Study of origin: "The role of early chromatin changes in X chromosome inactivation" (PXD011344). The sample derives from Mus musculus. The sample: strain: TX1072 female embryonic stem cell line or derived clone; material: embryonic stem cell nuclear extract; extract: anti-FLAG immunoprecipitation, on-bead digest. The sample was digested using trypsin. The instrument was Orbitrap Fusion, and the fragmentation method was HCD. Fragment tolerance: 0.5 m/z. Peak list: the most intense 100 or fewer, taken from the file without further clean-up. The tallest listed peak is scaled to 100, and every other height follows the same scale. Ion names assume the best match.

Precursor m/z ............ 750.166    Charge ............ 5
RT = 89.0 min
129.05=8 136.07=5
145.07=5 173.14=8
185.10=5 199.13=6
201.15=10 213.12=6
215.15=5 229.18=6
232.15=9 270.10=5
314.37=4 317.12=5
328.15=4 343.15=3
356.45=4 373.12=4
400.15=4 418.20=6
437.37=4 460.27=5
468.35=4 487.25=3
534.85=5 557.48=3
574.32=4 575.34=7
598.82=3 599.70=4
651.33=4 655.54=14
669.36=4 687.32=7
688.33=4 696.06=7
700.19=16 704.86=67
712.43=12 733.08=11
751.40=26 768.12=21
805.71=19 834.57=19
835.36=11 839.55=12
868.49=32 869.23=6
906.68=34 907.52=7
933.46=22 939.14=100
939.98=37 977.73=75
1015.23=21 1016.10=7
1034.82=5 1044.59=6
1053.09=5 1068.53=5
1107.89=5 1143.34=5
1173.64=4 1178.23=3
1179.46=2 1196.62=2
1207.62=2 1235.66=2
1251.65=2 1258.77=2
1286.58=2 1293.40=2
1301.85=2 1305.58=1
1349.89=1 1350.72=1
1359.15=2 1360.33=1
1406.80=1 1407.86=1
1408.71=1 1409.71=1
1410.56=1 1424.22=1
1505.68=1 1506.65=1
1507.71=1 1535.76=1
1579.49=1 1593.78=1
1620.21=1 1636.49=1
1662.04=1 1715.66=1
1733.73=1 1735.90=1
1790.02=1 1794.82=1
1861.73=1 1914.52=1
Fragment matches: Y immonium (136.07), b2+ (145.07), y2-NH3+ (215.15), y2+ (232.15), b4+ (317.12), y3-H2O+ (343.15), b5-H2O+ (400.15), b5+ (418.20), y4+ (460.27), b6-H2O+ (487.25), y9++ (534.85), b7-H2O+ (574.32), y5+ (575.34), y10++ (598.82), y11++ (655.54), b8-H2O+ (687.32), b8-H2O+ isotope (688.33), y6+ (712.43), y18-H2O+++ or y18-NH3+++ (733.08), y19+++ (768.12), y20+++ (805.71), y21+++ (834.57), y22+++ (868.49), y23+++ (906.68), b10+ (933.46), y24+++ (939.14), b20-H2O++ or y26+++ (1015.23), y9+ (1068.53), y18++ (1107.89), y10+ (1196.62), y20++ (1207.62)
Candidates:
  GSGDTSSLIDPDTSLSELRDIYDLKDQIHDVEGR - 99%
Mods: none
Protein: Leucine-rich repeat flightless-interacting protein 2 (Lrrfip2, A0A668KLE1)
Location: 328-361
Taxon: Mus musculus
Order not fixed by the main ion series: G1-S2, G3-D4, S6-D10, E17-D23, D26-I28, V31-E32, G33-R34